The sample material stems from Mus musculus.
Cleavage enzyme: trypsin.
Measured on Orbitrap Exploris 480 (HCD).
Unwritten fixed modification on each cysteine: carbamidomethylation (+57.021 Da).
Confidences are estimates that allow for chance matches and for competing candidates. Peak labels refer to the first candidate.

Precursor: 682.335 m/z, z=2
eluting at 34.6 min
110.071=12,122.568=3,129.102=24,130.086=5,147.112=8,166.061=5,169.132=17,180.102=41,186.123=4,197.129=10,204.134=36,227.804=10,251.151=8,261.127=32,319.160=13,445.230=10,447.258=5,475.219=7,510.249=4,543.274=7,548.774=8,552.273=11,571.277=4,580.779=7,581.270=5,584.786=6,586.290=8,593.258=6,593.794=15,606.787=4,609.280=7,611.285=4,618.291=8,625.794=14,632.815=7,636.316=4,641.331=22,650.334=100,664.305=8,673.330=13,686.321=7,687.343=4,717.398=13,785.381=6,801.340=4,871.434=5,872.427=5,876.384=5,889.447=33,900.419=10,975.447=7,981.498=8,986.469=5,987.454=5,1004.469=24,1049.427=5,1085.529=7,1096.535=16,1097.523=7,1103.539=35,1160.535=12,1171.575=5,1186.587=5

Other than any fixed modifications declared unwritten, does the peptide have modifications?
Yes. On the peptide: oxidation on M2.

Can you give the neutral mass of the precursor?
Subtract 1.00728 from the m/z and multiply the result by 2: 1362.655 Da.

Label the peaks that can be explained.
147.112 y1 | 204.134 y2 | 319.160 y3 | 447.258 y4 | 717.398 y6 | 889.447 y8 | 445.230 y8++ | 1004.469 y9 | 1103.539 y10 | 552.273 y10++ | 625.794 y11++ | 261.127 b2 | 475.219 b4 | 1160.535 b10 | 580.779 b10++ | 609.280 b11++ | 129.102 y1-H2O | 130.086 y1-NH3 | 186.123 y2-H2O | 871.434 y8-H2O | 872.427 y8-NH3 | 986.469 y9-H2O | 987.454 y9-NH3 | 1085.529 y10-H2O | 543.274 y10-H2O++ | 593.794 y11-CH4SO++ | 197.129 b2-CH4SO | 1096.535 b10-CH4SO | 650.334 precursor-CH4SO++ | 673.330 precursor-H2O++

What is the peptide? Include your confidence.
LM[Oxidation]VDGDRNKDGK
Probability correct: 99%

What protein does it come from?
Plastin-3 (Pls3, Q99K51), residues 60 to 71.

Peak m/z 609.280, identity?
The annotation at m/z 609.280 is b11++, which stands for the first 11 residues (LMVDGDRNKDG), charge 2+.

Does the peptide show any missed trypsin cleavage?
2 in total, after R7 and K9.